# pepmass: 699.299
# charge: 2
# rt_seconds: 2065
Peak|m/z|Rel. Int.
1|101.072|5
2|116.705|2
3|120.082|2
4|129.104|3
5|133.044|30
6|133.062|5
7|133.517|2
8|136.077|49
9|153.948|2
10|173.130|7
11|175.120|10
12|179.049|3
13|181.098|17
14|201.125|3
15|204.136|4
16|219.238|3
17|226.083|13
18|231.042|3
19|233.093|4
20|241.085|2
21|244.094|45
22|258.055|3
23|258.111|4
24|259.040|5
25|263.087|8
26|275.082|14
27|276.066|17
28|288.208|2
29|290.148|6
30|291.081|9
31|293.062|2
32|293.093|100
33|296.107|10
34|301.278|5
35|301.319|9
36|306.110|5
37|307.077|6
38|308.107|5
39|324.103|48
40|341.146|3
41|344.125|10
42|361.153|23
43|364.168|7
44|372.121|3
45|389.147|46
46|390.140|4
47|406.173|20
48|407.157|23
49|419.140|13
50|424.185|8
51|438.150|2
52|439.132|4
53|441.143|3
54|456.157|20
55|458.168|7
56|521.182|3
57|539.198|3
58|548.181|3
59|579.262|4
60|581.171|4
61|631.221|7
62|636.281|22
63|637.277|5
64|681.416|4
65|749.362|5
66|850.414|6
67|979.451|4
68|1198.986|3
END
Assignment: C[+39.9949]FQETIGSQC[+57.0215]GK
Conf.: 40%
Competing matches: none of these (prob. 60%)
Observed mass: 1396.583 Da
Annotated peaks:
- imm(Q), 101.07
- imm(F), 120.08
- y_1-H2O, 129.10
- imm(C(cam)), 133.04
- y_2, 204.14
- a_2, 263.09
- b_2, 291.08
- y_3, 364.17
- b_3, 419.14
- b_4, 548.18
- y_5, 579.26
- b_5-H2O, 631.22
- y_6, 636.28
- y_7, 749.36
- y_8, 850.41
- y_9, 979.45

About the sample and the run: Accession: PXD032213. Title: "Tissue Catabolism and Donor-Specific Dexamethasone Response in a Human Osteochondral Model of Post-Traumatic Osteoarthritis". The analysed material came from Homo sapiens. Sample conditions: material: explant culture medium; clinical group: normal (Collins grade 0-1); treatment: no treatment; time: pooled medium days 3-21; medium: low-glucose phenol red-free DMEM. Proteolytic enzyme: trypsin. The instrument in this experiment was Q Exactive HF-X; ions were fragmented by HCD.